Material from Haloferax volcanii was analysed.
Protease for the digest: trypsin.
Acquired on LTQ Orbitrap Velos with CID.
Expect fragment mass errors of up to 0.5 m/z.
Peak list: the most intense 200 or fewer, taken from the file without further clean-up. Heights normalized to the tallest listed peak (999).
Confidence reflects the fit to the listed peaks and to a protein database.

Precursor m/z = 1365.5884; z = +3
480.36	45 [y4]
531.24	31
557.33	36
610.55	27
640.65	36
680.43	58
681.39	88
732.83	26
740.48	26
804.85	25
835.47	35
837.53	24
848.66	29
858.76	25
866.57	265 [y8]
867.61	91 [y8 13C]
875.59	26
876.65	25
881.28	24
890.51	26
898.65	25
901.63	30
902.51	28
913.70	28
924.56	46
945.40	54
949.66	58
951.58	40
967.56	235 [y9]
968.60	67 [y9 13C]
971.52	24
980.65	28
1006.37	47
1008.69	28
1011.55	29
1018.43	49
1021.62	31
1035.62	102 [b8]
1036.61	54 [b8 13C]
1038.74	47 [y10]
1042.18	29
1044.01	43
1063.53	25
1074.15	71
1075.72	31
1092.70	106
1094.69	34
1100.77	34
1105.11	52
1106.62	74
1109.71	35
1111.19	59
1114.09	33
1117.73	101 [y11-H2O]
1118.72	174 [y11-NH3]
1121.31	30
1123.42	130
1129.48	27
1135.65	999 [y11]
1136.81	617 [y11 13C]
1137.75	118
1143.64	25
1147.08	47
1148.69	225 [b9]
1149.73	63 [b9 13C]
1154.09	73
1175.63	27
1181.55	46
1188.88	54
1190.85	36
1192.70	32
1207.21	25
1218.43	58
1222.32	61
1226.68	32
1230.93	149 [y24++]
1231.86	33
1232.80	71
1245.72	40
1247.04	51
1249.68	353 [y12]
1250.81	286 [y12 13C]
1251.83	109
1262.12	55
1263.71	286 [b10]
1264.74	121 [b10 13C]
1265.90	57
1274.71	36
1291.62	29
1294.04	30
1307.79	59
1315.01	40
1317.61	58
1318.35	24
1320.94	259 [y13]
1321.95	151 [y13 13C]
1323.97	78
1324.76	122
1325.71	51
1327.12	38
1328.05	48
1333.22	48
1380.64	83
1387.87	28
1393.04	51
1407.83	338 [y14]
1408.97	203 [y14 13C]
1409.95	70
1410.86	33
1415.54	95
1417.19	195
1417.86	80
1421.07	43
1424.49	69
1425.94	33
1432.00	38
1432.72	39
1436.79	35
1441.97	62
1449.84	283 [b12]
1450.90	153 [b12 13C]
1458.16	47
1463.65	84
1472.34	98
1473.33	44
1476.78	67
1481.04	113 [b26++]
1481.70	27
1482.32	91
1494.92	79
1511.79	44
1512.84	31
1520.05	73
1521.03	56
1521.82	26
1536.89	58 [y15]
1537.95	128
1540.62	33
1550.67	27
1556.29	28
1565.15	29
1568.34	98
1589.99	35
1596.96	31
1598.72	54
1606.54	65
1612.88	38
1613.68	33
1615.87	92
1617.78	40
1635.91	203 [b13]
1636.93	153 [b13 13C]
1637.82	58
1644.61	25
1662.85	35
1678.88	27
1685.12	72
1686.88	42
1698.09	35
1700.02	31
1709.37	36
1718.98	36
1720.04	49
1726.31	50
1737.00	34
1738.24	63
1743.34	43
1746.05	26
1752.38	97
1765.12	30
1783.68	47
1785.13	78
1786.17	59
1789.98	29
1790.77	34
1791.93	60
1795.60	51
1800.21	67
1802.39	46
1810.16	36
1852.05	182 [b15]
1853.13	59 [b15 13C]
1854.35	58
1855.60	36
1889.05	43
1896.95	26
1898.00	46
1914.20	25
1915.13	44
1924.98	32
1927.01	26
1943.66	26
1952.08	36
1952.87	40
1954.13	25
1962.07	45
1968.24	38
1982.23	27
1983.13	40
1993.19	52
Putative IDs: {"AQDEYQHYIDGEWTDGTGDETFESANPATGESLGTFR": 0.90}
Modifications: none
Formula: C176H248N46O68
Share of listed intensity explained: 44%
Observed mass: 4093.743 Da